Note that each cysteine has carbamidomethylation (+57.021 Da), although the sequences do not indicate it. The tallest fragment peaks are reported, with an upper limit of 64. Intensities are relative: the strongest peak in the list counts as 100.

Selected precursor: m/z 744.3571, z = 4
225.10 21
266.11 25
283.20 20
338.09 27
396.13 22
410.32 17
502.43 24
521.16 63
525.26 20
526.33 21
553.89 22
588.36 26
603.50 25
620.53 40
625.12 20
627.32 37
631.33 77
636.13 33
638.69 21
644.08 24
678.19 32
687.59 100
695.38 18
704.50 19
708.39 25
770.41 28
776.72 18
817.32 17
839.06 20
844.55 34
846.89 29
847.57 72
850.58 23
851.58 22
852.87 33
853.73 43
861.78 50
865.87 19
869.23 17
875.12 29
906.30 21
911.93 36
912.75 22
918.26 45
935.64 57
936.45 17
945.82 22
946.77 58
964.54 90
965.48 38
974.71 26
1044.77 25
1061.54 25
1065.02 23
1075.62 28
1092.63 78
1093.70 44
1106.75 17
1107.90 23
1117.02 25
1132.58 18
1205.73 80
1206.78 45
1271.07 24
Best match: SHLNHEKEMFAQDHPEVNSLEEVVR, probability 0.90
Mods: none; Formula: C127H196N38O43S; Monoisotopic mass: 2973.4039 Da; Mass error: -1.6 ppm; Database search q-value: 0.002; Taxon: Bos taurus; Measured neutral mass: 2973.399 Da; Order not fixed by the main ion series: S1-H2, N4-K7, E8-M9, A11-D13, P15-E16, V17-L20, E22-R25
Marked peaks: 225.10 = b2, 338.09 = b3, 502.43 = y4, 553.89 = b9²⁺, 627.32 = b10²⁺, 631.33 = y5, 636.13 = y11²⁺, 704.50 = y12²⁺, 852.87 = b14²⁺, 861.78 = y15²⁺, 1044.77 = y9, 1065.02 = y18²⁺

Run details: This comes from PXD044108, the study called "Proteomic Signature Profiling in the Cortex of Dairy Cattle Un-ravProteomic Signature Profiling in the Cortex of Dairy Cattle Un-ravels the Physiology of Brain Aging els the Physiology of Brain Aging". Source species: Bos taurus. Conditions of this sample: material: brain cortex; health: healthy; treatment: adult (7-12 years). Protein digestion was performed with trypsin. Instrument = LTQ Orbitrap; fragmentation = CID. Fragment tolerance: 0.5 m/z.